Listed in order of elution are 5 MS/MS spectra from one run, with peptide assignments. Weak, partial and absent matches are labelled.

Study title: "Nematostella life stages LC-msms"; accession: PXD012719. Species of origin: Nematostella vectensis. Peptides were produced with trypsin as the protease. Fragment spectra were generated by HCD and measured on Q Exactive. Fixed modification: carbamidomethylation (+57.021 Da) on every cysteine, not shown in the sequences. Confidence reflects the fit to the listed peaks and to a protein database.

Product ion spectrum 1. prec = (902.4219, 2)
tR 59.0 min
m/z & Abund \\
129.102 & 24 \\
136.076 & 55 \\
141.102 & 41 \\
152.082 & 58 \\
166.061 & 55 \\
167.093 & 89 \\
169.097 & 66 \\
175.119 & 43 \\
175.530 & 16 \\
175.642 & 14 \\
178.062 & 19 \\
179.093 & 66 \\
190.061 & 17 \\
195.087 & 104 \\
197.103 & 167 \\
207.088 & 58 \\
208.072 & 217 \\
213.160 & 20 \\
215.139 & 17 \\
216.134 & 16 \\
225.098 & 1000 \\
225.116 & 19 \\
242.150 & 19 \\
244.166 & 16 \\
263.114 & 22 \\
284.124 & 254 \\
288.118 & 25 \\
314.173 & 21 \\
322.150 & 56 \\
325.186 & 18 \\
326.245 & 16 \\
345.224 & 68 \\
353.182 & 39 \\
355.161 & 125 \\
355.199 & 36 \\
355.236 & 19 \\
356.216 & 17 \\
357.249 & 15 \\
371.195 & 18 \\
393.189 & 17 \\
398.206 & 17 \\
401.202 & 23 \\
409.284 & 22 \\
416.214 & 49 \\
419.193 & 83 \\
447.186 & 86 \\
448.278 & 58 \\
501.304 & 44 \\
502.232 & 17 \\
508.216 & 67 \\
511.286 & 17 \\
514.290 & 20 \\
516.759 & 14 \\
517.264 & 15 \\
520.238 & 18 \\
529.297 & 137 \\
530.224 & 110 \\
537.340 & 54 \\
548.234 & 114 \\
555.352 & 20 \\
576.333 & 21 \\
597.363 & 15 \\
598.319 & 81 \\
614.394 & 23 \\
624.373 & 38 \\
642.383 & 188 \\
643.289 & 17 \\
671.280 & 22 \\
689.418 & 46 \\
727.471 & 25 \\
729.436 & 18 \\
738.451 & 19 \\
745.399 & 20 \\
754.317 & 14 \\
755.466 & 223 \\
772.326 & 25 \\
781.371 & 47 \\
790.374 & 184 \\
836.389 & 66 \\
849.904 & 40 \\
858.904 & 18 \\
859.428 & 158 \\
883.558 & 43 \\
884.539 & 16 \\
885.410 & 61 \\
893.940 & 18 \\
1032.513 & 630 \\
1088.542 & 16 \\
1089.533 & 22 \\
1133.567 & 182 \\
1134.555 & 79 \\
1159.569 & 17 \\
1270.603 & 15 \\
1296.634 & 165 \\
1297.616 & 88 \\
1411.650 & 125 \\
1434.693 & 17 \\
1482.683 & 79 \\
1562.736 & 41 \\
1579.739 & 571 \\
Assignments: 175.119 [y1], 345.224 [y3], 836.389 [y7], 1032.513 [y9], 516.759 [y9 2+], 1133.567 [y10], 1296.634 [y11], 1411.650 [y12], 1482.683 [y13], 1579.739 [y14], 790.374 [y14 2+], 858.904 [y15 2+], 225.098 [b2], 322.150 [b3], 393.189 [b4], 508.216 [b5], 671.280 [b6], 772.326 [b7], 781.371 [y14-H2O 2+], 849.904 [y15-H2O 2+], 207.088 [b2-H2O], 754.317 [b7-H2O], 197.103 [a2], 141.102 [int. PA-CO], 169.097 [int. PA], 284.124 [int. PAD], 401.202 [int. TELG], 447.186 [int. PADY], 548.234 [int. PADYT], 136.076 [imm(Y)], 517.264 [y9 2+ 13C]
Leading candidate: SHPADYTPVCTTELGR
Match probability: 0.99
Calculated monoisotopic mass: 1802.8257 Da; Error: +1.9 ppm; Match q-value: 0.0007; Neutral mass: 1802.829 Da

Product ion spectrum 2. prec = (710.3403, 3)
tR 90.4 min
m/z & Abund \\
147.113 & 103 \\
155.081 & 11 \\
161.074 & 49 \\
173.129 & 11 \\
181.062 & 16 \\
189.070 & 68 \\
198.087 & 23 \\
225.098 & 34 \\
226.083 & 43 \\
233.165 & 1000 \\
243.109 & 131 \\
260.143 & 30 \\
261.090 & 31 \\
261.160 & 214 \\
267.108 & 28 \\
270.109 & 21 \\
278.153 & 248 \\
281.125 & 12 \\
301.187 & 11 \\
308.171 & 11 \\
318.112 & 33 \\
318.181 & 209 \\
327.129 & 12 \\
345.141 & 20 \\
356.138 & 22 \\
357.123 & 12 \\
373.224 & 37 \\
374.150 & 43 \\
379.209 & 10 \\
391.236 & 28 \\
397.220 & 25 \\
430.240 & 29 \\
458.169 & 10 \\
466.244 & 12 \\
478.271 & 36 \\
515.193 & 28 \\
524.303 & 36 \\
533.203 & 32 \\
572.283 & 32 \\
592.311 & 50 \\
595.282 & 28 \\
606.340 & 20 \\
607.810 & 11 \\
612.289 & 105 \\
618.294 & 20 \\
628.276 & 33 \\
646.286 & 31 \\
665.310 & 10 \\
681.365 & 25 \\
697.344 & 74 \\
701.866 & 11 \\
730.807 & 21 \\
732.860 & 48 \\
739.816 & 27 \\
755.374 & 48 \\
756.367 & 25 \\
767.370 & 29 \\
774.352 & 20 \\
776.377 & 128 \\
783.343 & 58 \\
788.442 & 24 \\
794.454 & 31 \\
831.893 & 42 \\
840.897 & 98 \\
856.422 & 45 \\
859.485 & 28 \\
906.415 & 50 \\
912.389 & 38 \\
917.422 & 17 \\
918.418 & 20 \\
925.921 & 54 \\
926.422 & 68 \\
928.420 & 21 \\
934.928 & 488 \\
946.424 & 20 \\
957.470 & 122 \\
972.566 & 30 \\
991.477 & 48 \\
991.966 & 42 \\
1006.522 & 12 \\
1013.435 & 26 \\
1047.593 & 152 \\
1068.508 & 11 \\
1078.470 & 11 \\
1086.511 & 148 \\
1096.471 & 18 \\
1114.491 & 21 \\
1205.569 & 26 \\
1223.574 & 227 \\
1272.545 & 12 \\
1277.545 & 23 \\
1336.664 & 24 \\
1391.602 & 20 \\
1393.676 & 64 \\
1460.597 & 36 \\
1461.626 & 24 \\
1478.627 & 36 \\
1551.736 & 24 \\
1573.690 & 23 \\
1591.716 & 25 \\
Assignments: 147.113 [y1], 278.153 [y2], 391.236 [y3], 478.271 [y4], 592.311 [y5], 755.374 [y6], 856.422 [y7], 957.470 [y8], 1086.511 [y9], 1223.574 [y10], 612.289 [y10 2+], 1336.664 [y11], 1393.676 [y12], 697.344 [y12 2+], 732.860 [y13 2+], 1551.736 [y14], 776.377 [y14 2+], 840.897 [y15 2+], 906.415 [y16 2+], 934.928 [y17 2+], 991.477 [y18 2+], 261.160 [b2], 318.181 [b3], 260.143 [y2-H2O], 373.224 [y3-H2O], 1068.508 [y9-H2O], 1205.569 [y10-H2O], 767.370 [y14-H2O 2+], 831.893 [y15-H2O 2+], 925.921 [y17-H2O 2+], 917.422 [b17-H2O 2+], 233.165 [a2], 161.074 [int. GM-CO], 189.070 [int. GM], 261.090 [int. ME], 267.108 [int. HE], 308.171 [int. GIH], 318.112 [int. GME], 345.141 [int. ESAG], 379.209 [int. AGIH], 926.422 [y17-H2O 2+ 13C]
Leading candidate: FLGMESAGIHETTYNSIMK
Match probability: 0.99
Calculated monoisotopic mass: 2127.9969 Da; Error: +1.0 ppm; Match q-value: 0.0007; Neutral mass: 2127.999 Da

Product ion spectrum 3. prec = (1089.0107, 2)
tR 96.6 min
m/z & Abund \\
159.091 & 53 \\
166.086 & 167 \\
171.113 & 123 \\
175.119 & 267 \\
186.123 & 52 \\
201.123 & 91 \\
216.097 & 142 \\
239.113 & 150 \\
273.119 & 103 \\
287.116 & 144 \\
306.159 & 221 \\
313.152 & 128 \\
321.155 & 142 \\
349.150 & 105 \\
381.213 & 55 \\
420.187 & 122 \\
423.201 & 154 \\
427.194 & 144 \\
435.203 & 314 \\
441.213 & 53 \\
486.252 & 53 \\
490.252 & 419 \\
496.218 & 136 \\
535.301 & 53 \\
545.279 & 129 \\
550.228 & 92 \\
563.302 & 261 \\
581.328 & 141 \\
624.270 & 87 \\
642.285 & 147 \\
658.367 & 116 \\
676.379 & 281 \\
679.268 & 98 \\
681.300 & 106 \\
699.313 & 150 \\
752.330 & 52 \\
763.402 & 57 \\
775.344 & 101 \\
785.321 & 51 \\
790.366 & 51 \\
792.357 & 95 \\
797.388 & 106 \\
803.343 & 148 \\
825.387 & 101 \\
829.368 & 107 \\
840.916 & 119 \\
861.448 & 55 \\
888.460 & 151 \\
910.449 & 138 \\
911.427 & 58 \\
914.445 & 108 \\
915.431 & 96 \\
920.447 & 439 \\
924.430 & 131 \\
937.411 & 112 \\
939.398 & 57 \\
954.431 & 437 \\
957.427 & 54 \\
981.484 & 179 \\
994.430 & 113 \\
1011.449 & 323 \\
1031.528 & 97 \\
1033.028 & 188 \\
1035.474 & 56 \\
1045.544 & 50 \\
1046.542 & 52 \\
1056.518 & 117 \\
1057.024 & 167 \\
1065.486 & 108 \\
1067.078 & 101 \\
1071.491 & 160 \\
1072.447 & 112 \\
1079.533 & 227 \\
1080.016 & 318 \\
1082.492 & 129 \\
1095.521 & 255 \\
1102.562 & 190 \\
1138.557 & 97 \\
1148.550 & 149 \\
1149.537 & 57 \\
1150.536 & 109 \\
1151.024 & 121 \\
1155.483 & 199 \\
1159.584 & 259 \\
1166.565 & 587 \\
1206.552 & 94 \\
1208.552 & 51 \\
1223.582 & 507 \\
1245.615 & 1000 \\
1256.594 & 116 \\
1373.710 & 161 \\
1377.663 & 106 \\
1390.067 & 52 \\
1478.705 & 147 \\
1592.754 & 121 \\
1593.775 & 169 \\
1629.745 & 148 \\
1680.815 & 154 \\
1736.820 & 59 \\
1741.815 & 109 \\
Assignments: 166.086 [y1], 313.152 [y2], 441.213 [y3], 699.313 [y6], 954.431 [y9], 1011.449 [y10], 1082.492 [y11], 239.113 [b2], 563.302 [b6], 676.379 [b7], 763.402 [b8], 910.449 [b9], 981.484 [b10], 1095.521 [b11], 1166.565 [b12], 1223.582 [b13], 1377.663 [b15], 1478.705 [b16], 1592.754 [b17], 825.387 [b18 2+], 1736.820 [b19], 423.201 [y3-H2O], 681.300 [y6-H2O], 937.411 [y9-NH3], 994.430 [y10-NH3], 545.279 [b6-H2O], 658.367 [b7-H2O], 1031.528 [b11-CH4SO], 1102.562 [b12-CH4SO], 1148.550 [b12-H2O], 1149.537 [b12-NH3], 1159.584 [b13-CH4SO], 1206.552 [b13-NH3], 924.430 [b20-NH3 2+], 535.301 [a6], 1080.016 [precursor-H2O 2+], 273.119 [int. GTN], 420.187 [int. GSQF], 427.194 [int. PGTNG]
Leading candidate: HTGPGILSM(+15.99)ANAGPGTNGSQFF
Match probability: 0.99
Calculated monoisotopic mass: 2176.0008 Da; Error: +2.8 ppm; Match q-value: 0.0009; Neutral mass: 2176.007 Da

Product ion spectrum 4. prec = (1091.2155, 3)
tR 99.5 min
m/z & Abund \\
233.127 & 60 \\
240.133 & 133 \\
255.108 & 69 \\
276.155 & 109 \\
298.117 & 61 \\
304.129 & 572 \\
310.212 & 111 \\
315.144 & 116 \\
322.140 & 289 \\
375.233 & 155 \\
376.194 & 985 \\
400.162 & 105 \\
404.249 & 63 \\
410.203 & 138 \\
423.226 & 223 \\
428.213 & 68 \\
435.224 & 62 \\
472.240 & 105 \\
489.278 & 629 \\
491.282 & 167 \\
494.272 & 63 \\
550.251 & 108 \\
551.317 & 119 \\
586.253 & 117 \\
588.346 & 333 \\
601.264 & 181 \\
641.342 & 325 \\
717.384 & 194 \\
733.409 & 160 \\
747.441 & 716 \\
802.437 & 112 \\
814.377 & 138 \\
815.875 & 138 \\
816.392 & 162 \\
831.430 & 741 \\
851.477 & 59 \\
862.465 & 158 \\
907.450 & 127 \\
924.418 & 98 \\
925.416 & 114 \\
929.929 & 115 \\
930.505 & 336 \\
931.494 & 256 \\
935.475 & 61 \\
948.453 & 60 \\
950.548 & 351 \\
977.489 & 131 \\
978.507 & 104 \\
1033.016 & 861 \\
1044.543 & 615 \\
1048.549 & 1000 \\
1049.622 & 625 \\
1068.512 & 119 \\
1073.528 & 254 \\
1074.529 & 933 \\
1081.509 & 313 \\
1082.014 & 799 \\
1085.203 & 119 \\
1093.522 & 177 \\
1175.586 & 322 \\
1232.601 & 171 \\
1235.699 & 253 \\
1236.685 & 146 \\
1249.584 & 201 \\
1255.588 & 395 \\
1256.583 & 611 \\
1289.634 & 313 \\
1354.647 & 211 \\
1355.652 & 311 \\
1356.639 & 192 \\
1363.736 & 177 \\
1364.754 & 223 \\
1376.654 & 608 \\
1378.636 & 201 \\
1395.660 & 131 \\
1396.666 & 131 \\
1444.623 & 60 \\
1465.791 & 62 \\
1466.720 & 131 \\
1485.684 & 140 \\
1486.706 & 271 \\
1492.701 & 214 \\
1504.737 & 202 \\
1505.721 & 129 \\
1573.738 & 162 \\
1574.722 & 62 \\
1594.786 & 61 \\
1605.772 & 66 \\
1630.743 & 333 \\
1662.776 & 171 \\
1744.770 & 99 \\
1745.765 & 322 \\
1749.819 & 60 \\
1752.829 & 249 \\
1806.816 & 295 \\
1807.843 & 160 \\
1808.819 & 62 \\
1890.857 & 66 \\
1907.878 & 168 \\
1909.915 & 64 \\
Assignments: 376.194 [y3], 489.278 [y4], 588.346 [y5], 717.384 [y6], 831.430 [y7], 930.505 [y8], 1044.543 [y9], 1175.586 [y10], 1289.634 [y11], 1376.654 [y12], 1504.737 [y13], 1605.772 [y14], 1662.776 [y15], 1749.819 [y16], 1806.816 [y17], 1907.878 [y18], 494.272 [b4], 641.342 [b5], 851.477 [b7], 950.548 [b8], 1049.622 [b9], 1235.699 [b10], 1363.736 [b11], 1048.549 [b19 2+], 1486.706 [y13-H2O], 1890.857 [y18-NH3], 1085.203 [precursor-NH3 3+], 310.212 [int. PLV], 400.162 [int. DHF]
Leading candidate: LKDHFPLVVWQTGSGTQSNMNVNEVISNR via the M+1 peak
Match probability: 0.85
Calculated monoisotopic mass: 3269.6251 Da; Neutral mass: 3270.625 Da (M+1 peak)

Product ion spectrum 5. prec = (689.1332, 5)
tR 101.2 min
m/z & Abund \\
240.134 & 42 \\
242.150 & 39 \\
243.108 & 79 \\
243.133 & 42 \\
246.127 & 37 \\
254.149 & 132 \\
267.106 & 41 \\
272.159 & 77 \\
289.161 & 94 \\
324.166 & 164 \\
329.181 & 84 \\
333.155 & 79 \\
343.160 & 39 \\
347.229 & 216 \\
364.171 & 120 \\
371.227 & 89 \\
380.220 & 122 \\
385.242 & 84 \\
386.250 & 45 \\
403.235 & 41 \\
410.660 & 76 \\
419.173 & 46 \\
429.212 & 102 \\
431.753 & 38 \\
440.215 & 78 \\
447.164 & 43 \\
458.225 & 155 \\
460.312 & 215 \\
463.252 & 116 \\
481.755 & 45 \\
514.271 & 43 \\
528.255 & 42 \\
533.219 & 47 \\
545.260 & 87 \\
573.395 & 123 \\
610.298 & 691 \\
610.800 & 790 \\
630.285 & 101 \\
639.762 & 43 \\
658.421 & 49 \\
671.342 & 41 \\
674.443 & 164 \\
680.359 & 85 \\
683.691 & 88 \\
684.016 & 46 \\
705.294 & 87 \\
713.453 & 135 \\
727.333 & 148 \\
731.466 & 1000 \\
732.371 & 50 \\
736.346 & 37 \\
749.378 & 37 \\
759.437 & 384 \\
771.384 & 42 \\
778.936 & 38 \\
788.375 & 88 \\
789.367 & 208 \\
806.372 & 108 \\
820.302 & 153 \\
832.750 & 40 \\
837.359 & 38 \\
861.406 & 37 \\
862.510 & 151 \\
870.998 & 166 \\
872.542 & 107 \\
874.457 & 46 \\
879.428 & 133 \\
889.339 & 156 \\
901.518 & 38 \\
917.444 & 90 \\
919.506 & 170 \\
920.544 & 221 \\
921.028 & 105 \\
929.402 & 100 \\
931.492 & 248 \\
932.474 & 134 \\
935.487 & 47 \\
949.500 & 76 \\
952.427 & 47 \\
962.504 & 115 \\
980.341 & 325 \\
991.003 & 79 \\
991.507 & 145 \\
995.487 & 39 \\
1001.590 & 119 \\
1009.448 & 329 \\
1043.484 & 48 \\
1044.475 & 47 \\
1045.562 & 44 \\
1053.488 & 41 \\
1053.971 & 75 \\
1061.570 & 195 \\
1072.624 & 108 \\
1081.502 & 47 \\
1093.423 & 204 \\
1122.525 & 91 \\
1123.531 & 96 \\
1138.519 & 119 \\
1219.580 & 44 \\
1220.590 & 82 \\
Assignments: 347.229 [y3], 460.312 [y4], 573.395 [y5], 674.443 [y6], 731.466 [y7], 862.510 [y8], 431.753 [y8 2+], 329.181 [b3], 458.225 [b4], 545.260 [b5], 705.294 [b6], 820.302 [b7], 410.660 [b7 2+], 980.341 [b8], 1093.423 [b9], 639.762 [b11 2+], 1081.502 [b19 2+], 1138.519 [b21 2+], 713.453 [y7-H2O], 901.518 [y9-H2O], 1045.562 [y11-H2O], 935.487 [y20-NH3 2+], 240.134 [b2-H2O], 440.215 [b4-H2O], 1044.475 [b18-NH3 2+], 254.149 [int. GTL-H2O], 272.159 [int. GTL], 333.155 [int. QGF], 385.242 [int. GTLL]
Leading candidate: KEAESCDCIQGFQLTHSLGGGTGSGMGTLLISK via the M+2 peak
Match probability: 0.50
Other contenders: KEAESCDCLQGFQLTHSLGGGTGSGMGTLLISK via the M+2 peak - 0.50
Mass alone cannot separate the I and L versions.
Neutral mass: 3440.630 Da (M+2 peak)